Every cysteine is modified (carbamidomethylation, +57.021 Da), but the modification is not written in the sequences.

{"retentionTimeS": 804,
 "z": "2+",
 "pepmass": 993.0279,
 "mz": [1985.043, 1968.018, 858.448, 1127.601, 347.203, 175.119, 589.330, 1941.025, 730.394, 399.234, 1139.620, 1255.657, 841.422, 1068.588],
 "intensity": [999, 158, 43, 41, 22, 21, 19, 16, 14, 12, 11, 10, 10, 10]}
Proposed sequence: RLESMLQPLAQELEATR
Conf.: 99%
PTMs: none; Elemental formula: C84H145N25O28S; Calculated monoisotopic mass: 1984.0412 Da; Intensity explained: 87%; Bonds covered: 8 of 16; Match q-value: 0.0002; Residues whose order the peaks leave open: R1-E3, S4-L6, P8-L9, Q11-E12, L13-E14, A15-T16
Matched peaks: [(175.119, "y1"), (347.203, "y3"), (589.330, "y5"), (1127.601, "y10"), (1255.657, "y11"), (399.234, "b3"), (730.394, "b6"), (858.448, "b7"), (1068.588, "b9"), (1139.620, "b10"), (841.422, "b7-NH3"), (1985.043, "p")]

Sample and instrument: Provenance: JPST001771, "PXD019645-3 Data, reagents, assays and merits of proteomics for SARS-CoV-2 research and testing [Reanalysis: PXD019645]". Experimental condition: material: cells. Peptides were generated by digestion with trypsin. The instrument in this experiment was Orbitrap Fusion Lumos.